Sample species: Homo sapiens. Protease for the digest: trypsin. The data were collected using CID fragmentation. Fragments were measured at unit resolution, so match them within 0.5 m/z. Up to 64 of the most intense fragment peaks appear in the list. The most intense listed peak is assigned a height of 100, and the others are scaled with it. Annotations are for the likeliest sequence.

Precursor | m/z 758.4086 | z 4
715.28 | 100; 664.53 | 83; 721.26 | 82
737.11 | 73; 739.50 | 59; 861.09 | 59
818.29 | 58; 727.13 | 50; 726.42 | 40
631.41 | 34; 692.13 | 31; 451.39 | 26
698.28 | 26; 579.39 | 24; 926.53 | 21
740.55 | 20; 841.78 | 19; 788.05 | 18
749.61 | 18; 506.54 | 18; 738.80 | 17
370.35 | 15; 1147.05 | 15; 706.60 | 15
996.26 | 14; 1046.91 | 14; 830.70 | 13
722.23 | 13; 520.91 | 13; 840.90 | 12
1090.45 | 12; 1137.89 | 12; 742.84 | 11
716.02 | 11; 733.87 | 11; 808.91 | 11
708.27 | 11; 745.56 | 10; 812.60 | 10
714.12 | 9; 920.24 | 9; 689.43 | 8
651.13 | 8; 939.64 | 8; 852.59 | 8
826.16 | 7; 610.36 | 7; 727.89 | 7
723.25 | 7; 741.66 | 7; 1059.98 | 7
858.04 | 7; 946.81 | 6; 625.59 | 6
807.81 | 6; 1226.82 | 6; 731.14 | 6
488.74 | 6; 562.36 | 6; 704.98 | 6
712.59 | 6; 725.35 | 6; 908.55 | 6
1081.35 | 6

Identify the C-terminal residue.
K, lysine.

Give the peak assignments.
- y1 +K[TMTpro], 451.39
- y2 +Q, 579.39
- y3 +C[Carbamidomethyl], 739.50
- y3(2+), 370.35
- y4 +L, 852.59
- y5 +S, 939.64
- b13(2+), 946.81
- b13(3+), 631.41
- b14(2+) +V, 996.26
- b14(3+), 664.53
- b15(2+) +T, 1046.91
- b15(3+), 698.28
- b16(2+) +S, 1090.45
- b18(2+) +LC[Carbamidomethyl], 1226.82
- b18(3+), 818.29
- b19(3+) +Q, 861.09
- y2-17, 562.36
- b16(3+) or y10-18(2+), 727.13
- y3 M+1, 740.55

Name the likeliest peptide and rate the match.
1) [TMTpro]-K[TMTpro]SEAGHASSPDSEVTSLC[Carbamidomethyl]QK[TMTpro] | very high, 99%

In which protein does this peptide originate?
Zinc finger CCHC domain-containing protein 8 (ZCCHC8, Q6NZY4), residues 590 to 609.

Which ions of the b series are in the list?
b13, b14, b15, b16, b18 and b19.